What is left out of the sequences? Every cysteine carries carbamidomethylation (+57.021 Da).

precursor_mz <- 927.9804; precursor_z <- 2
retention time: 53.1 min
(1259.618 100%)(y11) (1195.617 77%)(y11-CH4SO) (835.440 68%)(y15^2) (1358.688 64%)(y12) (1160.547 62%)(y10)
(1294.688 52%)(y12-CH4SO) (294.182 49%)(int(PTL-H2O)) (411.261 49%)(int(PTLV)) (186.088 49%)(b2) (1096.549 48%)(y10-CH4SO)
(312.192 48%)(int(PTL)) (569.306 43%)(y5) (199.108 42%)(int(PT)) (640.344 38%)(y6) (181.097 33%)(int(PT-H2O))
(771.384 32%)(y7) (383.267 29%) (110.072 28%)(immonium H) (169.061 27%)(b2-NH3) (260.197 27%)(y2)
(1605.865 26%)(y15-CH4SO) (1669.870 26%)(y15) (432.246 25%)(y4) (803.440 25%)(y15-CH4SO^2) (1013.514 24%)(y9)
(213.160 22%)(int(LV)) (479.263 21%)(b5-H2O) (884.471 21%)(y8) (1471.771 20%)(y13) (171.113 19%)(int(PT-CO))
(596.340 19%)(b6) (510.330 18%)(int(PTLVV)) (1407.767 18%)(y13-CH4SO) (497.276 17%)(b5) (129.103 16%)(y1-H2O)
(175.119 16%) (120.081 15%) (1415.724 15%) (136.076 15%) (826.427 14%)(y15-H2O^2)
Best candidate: GQPTLVVM(+15.99)ELMAHGDLK
Est. probability: 0.99
Next best: nothing close
Monoisotopic mass: 1853.9379 Da; Mass error: +4.5 ppm; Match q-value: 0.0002; Protein match: Insulin receptor (INSR, P06213); Protein positions: 1096-1112; Taxon: Homo sapiens; Precursor neutral mass: 1853.946 Da; Order not shown by the fragments: G1-Q2, P3-T4, G14-D15, L16-K17

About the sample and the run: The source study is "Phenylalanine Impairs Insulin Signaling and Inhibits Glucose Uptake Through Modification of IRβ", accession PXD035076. organism=Homo sapiens. The sample was digested using trypsin. Precursors were fragmented using HCD; instrument: Orbitrap Fusion Lumos.